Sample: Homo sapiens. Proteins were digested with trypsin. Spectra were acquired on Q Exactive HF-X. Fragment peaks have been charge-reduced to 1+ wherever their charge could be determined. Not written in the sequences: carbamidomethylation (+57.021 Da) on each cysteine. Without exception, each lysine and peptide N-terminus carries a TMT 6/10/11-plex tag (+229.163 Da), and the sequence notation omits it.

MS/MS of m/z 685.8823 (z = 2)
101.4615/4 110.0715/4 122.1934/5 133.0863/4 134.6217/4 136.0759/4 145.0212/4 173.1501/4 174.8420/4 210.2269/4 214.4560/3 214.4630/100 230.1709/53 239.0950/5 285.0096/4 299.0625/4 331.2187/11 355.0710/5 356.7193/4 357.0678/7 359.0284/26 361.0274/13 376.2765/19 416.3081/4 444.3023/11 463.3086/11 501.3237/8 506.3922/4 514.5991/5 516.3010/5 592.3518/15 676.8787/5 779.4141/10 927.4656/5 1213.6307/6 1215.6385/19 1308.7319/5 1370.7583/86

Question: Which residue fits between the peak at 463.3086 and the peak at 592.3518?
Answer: Subtraction gives 129.0432, which matches the residue mass of glutamate (E) (129.0426).

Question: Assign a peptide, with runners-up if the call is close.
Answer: {"TLGYDESK": "confident"}

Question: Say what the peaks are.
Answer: 136.08: immonium Y, 230.17: tag ion, 331.22: b1, 376.28: y1, 416.31: a2, 444.30: b2, 463.31: y2, 501.32: b3, 592.35: y3, 676.88: prec-H2O²⁺, 779.41: b5, 927.47: y6, 1370.76: prec